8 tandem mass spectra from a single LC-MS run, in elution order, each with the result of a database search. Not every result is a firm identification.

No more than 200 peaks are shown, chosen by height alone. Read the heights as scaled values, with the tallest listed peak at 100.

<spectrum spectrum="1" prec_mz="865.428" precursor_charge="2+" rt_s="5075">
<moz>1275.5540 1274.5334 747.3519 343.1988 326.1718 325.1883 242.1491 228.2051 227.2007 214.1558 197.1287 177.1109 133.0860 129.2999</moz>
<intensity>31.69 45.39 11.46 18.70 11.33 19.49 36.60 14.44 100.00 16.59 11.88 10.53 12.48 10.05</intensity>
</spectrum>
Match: QLTLPAAQC[Carbamidomethyl]PDDSSVK - low, 60%; else something unlisted - low, 40%
Observed mass: 1728.841 Da
Fragment ions: {"747.3519": "y7", "242.1491": "b2", "343.1988": "b3", "325.1883": "b3-H2O", "326.1718": "b3-NH3", "214.1558": "a2"}

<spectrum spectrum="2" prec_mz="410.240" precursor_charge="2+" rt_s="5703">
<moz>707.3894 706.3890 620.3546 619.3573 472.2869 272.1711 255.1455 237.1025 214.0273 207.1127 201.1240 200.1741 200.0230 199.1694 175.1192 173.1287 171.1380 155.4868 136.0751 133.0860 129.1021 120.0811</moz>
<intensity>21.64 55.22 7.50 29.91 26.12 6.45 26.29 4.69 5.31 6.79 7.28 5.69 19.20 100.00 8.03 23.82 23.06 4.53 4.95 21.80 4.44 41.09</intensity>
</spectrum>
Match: ISFTVPR - very high, 99%
Formula: C38H62N10O10
Calculated mass: 818.4650 Da
Bonds covered: 5 of 6
Observed mass: 818.465 Da
Peptide ends: one end was not made by the enzyme
Residues whose order the peaks leave open: T4-V5
Fragment ions: {"175.1192": "y1", "272.1711": "y2", "472.2869": "y4", "619.3573": "y5", "706.3890": "y6", "201.1240": "b2", "255.1455": "y2-NH3", "173.1287": "a2", "120.0811": "imm. F", "707.3894": "y6 iso1"}

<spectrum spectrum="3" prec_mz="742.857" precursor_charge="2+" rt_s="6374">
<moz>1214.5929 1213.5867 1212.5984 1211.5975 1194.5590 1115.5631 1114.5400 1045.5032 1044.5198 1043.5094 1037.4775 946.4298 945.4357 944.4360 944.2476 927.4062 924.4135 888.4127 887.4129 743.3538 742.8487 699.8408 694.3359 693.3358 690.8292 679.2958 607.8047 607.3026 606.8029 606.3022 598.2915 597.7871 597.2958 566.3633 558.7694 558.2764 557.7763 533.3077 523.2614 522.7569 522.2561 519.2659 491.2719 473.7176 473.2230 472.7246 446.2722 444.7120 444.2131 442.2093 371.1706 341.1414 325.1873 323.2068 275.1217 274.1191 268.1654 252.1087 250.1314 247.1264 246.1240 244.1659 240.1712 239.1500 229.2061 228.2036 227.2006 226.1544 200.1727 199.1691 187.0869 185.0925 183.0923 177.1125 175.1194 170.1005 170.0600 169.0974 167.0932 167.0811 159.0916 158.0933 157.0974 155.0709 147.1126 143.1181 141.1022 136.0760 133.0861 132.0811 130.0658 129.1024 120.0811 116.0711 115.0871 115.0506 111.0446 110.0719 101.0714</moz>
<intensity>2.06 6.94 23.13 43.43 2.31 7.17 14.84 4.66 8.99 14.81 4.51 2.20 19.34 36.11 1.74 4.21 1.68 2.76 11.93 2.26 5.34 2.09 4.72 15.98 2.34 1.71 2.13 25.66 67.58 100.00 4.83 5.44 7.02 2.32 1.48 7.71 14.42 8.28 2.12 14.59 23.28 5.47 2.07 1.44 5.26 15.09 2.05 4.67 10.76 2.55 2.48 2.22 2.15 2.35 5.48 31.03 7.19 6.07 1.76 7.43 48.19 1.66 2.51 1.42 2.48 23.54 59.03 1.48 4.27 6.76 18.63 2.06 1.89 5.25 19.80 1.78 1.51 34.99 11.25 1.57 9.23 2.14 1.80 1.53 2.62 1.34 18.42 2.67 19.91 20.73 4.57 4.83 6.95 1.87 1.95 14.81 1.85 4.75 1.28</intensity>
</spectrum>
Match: SWPAVGH[Carbamidomethyl]C[Carbamidomethyl]SSALR - high, 90%
Formula: C63H97N21O19S
Calculated mass: 1483.6990 Da
Bonds covered: 9 of 12
Observed mass: 1483.699 Da
Residues whose order the peaks leave open: S1-W2, S10-L12
Fragment ions: {"175.1194": "y1", "446.2722": "y4", "533.3077": "y5", "693.3358": "y6", "887.4129": "y7", "444.2131": "y7(2+)", "944.4360": "y8", "472.7246": "y8(2+)", "1043.5094": "y9", "522.2561": "y9(2+)", "1114.5400": "y10", "557.7763": "y10(2+)", "1211.5975": "y11", "606.3022": "y11(2+)", "274.1191": "b2", "371.1706": "b3", "442.2093": "b4", "158.0933": "y1-NH3", "927.4062": "y8-NH3", "1194.5590": "y11-NH3", "597.2958": "y11-H2O(2+)", "597.7871": "y11-NH3(2+)", "690.8292": "y12-NH3(2+)", "246.1240": "a2", "129.1024": "VG-CO internal", "141.1022": "PA-CO internal", "157.0974": "VG internal", "169.0974": "PA internal", "252.1087": "GH[Carbamidomethyl] internal", "268.1654": "PAV internal", "325.1873": "PAVG internal", "519.2659": "PAVGH[Carbamidomethyl] internal", "679.2958": "PAVGH[Carbamidomethyl]C[Carbamidomethyl] internal", "110.0719": "imm. H", "159.0916": "imm. W", "170.1005": "PA internal iso1", "247.1264": "a2 iso1", "275.1217": "b2 iso1", "444.7120": "y7(2+) iso1", "473.2230": "y8(2+) iso1", "522.7569": "y9(2+) iso1", "523.2614": "y9(2+) iso2", "558.2764": "y10(2+) iso1", "598.2915": "y11-NH3(2+) iso1", "606.8029": "y11(2+) iso1", "607.3026": "y11(2+) iso2", "607.8047": "y11(2+) iso3", "694.3359": "y6 iso1", "888.4127": "y7 iso1", "945.4357": "y8 iso1", "1044.5198": "y9 iso1", "1212.5984": "y11 iso1"}

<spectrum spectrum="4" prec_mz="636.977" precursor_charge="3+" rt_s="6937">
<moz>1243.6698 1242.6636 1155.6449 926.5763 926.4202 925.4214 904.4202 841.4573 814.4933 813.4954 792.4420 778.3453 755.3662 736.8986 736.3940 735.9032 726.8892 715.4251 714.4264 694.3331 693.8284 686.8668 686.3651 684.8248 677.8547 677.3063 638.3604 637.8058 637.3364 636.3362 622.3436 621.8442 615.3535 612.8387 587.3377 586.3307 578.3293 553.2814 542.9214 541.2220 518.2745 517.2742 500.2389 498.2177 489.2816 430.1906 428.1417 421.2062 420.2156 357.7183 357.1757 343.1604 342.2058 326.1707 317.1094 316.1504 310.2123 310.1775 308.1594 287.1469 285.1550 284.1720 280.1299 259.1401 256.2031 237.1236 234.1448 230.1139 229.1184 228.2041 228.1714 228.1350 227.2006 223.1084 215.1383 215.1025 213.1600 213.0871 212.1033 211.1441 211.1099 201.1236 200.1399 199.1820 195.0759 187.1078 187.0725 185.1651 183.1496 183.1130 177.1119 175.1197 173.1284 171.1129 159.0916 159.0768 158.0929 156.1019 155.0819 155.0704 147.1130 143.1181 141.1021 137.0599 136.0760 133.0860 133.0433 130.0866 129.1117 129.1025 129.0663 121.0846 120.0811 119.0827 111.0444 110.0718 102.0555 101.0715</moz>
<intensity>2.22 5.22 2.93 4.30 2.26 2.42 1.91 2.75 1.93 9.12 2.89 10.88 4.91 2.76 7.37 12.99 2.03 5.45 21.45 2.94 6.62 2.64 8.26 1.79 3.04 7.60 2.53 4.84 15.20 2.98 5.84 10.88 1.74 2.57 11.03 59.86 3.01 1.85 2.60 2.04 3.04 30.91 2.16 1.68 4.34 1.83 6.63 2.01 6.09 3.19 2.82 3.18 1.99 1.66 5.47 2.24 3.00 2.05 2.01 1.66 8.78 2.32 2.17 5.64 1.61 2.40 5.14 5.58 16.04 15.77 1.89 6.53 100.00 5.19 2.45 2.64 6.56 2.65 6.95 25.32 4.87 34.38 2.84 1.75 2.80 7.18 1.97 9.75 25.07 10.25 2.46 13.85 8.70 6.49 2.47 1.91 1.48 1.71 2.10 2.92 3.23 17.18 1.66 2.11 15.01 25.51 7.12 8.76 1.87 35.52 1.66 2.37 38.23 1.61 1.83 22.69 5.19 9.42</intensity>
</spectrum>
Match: GINLETVDAAFTC[Carbamidomethyl]PGTSR - moderate, 80%; else something unlisted - very low, 20%
Observed mass: 1907.909 Da
Fragment ions: {"175.1197": "y1", "420.2156": "y4", "517.2742": "y5", "259.1401": "y5(2+)", "677.3063": "y6", "778.3453": "y7", "925.4214": "y8", "171.1129": "b2", "285.1550": "b3", "158.0929": "y1-NH3", "500.2389": "y5-NH3", "143.1181": "a2", "102.0555": "imm. E", "120.0811": "imm. F", "133.0433": "imm. C(cam)", "121.0846": "imm. F iso1", "518.2745": "y5 iso1", "926.4202": "y8 iso1"}

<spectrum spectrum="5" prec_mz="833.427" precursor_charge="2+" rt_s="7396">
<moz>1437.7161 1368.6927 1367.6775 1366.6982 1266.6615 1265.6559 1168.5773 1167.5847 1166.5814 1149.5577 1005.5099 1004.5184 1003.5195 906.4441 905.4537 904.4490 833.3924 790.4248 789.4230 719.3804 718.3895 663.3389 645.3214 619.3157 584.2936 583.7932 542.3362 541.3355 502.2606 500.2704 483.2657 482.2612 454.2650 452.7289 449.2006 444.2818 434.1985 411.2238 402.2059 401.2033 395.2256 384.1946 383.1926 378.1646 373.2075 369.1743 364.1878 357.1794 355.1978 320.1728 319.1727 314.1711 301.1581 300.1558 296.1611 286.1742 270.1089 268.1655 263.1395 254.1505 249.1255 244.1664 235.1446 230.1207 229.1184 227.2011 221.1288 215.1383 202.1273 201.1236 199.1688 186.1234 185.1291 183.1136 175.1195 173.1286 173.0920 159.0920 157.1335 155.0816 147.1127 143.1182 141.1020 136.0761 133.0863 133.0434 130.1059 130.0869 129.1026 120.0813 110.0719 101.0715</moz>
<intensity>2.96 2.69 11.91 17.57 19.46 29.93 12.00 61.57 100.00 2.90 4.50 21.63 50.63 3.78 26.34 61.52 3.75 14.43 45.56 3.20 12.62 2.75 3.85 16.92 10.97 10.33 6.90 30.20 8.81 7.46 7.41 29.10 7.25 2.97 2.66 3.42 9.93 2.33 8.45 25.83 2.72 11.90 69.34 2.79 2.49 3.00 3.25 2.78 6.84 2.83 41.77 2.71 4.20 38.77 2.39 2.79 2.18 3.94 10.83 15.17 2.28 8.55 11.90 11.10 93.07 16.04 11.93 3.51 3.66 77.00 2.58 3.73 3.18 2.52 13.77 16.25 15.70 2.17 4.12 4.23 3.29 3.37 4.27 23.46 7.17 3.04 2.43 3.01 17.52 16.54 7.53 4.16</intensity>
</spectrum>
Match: DLATVYVDAVK[Carbamidomethyl]DSGR - high, 85%; else DLATVYVDAVKD[Carbamidomethyl]SGR - very low, 5%
The fragments leave the site open.
Formula: C71H116N20O26
Calculated mass: 1664.8370 Da
Bonds covered: 12 of 14
Observed mass: 1664.839 Da
Residues whose order the peaks leave open: D1-L2, S13-G14
Fragment ions for the leading candidate: {"175.1195": "y1", "319.1727": "y3", "434.1985": "y4", "619.3157": "y5", "718.3895": "y6", "789.4230": "y7", "904.4490": "y8", "452.7289": "y8(2+)", "1003.5195": "y9", "502.2606": "y9(2+)", "1166.5814": "y10", "583.7932": "y10(2+)", "1265.6559": "y11", "1366.6982": "y12", "229.1184": "b2", "300.1558": "b3", "401.2033": "b4", "500.2704": "b5", "663.3389": "b6", "1149.5577": "y10-NH3", "383.1926": "b4-H2O", "482.2612": "b5-H2O", "645.3214": "b6-H2O", "201.1236": "a2", "373.2075": "a4", "155.0816": "AT-H2O internal", "157.1335": "LA-CO internal", "173.0920": "AT internal", "185.1291": "LA internal", "235.1446": "VY-CO internal", "263.1395": "VY internal", "268.1655": "LAT-H2O internal", "286.1742": "LAT internal", "364.1878": "TVY internal", "378.1646": "YVD internal", "449.2006": "YVDA internal", "136.0761": "imm. Y", "202.1273": "a2 iso1", "230.1207": "b2 iso1", "301.1581": "b3 iso1", "320.1728": "y3 iso1", "384.1946": "b4-H2O iso1", "402.2059": "b4 iso1", "483.2657": "b5-H2O iso1", "584.2936": "y10(2+) iso1", "790.4248": "y7 iso1", "905.4537": "y8 iso1", "1004.5184": "y9 iso1", "1167.5847": "y10 iso1", "1266.6615": "y11 iso1"}

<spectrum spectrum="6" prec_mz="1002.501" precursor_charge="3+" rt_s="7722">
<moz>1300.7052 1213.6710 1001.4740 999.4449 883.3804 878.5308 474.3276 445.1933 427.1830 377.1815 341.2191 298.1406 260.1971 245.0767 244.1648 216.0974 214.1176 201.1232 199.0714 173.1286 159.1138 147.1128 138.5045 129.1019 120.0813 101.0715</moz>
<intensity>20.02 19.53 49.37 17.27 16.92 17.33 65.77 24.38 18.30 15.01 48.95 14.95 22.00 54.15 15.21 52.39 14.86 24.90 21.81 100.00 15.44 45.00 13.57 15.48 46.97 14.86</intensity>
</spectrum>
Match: SIDELNNNVESVSQSSSSTFQYITLLK picked at isotope +2 - high, 85%; else something unlisted - very low, 15%
Formula: C129H207N33O49
Calculated mass: 3002.4720 Da
Bonds covered: 8 of 26
Observed mass: 3004.481 Da (M+2 peak)
Residues whose order the peaks leave open: S1-I2, D3-E4, L5-S16, S18-F20, Q21-I23, T24-L25
Fragment ions: {"147.1128": "y1", "260.1971": "y2", "474.3276": "y4", "878.5308": "y7", "1213.6710": "y10", "1300.7052": "y11", "201.1232": "b2", "445.1933": "b4", "129.1019": "y1-H2O", "298.1406": "b3-H2O", "427.1830": "b4-H2O", "883.3804": "b8-NH3", "173.1286": "a2", "214.1176": "NV internal", "216.0974": "SQ internal", "245.0767": "DE internal", "377.1815": "TFQ internal", "101.0715": "imm. Q", "120.0813": "imm. F"}

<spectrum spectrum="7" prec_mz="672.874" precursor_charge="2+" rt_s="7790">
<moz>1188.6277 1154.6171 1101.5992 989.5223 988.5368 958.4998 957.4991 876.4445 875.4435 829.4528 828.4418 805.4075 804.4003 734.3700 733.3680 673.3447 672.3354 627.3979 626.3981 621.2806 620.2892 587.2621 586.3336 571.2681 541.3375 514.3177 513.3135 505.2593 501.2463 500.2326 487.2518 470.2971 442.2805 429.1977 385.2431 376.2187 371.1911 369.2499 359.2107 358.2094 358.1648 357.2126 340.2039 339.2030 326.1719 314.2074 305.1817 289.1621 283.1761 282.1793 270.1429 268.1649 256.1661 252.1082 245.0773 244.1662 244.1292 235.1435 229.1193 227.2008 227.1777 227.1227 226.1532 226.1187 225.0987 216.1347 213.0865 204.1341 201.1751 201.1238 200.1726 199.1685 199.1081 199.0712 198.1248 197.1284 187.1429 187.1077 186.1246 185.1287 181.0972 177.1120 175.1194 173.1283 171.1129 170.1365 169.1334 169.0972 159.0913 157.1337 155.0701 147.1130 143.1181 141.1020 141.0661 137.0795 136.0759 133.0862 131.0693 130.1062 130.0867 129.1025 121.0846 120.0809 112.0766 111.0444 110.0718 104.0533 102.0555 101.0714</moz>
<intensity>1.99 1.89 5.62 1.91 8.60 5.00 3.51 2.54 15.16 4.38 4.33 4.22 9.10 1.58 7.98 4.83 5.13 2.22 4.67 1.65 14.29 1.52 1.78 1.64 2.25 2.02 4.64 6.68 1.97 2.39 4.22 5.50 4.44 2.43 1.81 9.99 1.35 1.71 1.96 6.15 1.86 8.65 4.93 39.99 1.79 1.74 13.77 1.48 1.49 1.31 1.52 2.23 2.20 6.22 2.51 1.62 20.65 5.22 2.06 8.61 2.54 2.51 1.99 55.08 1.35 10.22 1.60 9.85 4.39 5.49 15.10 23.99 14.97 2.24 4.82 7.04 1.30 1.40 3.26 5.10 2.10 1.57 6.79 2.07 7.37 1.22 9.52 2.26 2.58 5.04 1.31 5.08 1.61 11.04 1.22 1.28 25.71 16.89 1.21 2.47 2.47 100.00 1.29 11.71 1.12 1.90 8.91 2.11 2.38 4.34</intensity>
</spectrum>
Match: KDLISLD[Carbamidomethyl]TSPAK - very low, 30%; else something unlisted - moderate, 70%
Observed mass: 1343.733 Da
Fragment ions: {"147.1130": "y1", "875.4435": "y8", "988.5368": "y9", "244.1292": "b2", "357.2126": "b3", "470.2971": "b4", "129.1025": "y1-H2O", "130.0867": "y1-NH3", "201.1238": "y2-NH3", "226.1187": "b2-H2O", "339.2030": "b3-H2O", "216.1347": "a2", "314.2074": "LIS internal", "130.1062": "y1-H2O iso1", "227.1227": "b2-H2O iso1", "340.2039": "b3-H2O iso1", "876.4445": "y8 iso1"}

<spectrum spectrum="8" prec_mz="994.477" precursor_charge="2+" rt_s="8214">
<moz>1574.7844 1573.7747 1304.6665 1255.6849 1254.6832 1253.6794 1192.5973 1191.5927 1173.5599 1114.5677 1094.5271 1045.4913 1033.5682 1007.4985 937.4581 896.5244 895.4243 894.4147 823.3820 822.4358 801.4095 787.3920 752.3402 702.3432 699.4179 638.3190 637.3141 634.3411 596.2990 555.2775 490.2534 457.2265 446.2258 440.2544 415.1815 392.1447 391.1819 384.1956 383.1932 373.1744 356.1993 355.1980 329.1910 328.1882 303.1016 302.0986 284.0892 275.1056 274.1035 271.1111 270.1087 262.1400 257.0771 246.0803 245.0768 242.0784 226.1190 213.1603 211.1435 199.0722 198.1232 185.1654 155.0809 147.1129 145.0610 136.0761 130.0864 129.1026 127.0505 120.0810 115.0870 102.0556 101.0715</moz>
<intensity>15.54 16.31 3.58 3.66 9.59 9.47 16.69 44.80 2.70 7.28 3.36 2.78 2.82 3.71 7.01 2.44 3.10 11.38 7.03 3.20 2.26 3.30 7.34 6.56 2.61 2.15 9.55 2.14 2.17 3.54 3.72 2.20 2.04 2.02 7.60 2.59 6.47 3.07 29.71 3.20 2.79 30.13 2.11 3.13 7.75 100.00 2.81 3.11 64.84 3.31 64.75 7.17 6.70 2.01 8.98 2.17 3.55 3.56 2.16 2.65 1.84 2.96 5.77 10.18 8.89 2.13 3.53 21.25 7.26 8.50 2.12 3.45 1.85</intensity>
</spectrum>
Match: [Carbamidomethyl]-DELPGDLPSLAADFVEDK - very low, 30%; else DE[Carbamidomethyl]LPGDLPSLAADFVEDK - very low, 25%; else D[Carbamidomethyl]ELPGDLPSLAADFVEDK - very low, 15%; else something unlisted - very low, 30%
The fragments leave the site open.
Observed mass: 1986.939 Da
Fragment ions for the leading candidate: {"147.1129": "y1", "262.1400": "y2", "391.1819": "y3", "490.2534": "y4", "637.3141": "y5", "752.3402": "y6", "823.3820": "y7", "1007.4985": "y9", "1191.5927": "y11", "596.2990": "y11(2+)", "1304.6665": "y12", "1573.7747": "y15", "787.3920": "y15(2+)", "302.0986": "b2", "415.1815": "b3", "894.4147": "b8", "1094.5271": "b10", "129.1026": "y1-H2O", "130.0864": "y1-NH3", "373.1744": "y3-H2O", "1173.5599": "y11-H2O", "284.0892": "b2-H2O", "145.0610": "a1", "274.1035": "a2", "155.0809": "PG internal", "211.1435": "LP internal", "245.0768": "ED internal", "270.1087": "PGD internal", "383.1932": "LPGD internal", "555.2775": "PSLAAD internal", "102.0556": "imm. E", "120.0810": "imm. F", "246.0803": "ED internal iso1", "271.1111": "PGD internal iso1", "275.1056": "a2 iso1", "303.1016": "b2 iso1", "384.1956": "LPGD internal iso1", "638.3190": "y5 iso1", "895.4243": "b8 iso1", "1192.5973": "y11 iso1", "1574.7844": "y15 iso1"}

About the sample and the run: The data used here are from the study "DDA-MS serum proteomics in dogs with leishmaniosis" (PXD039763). Origin (species): Canis lupus familiaris. Serum from healthy and Leishmania-infected dogs was pooled and processed by enrichment and fractionation to build a DDA spectral library for later SWATH-MS. Proteolysis: trypsin. The mass spectrometer was Q Exactive.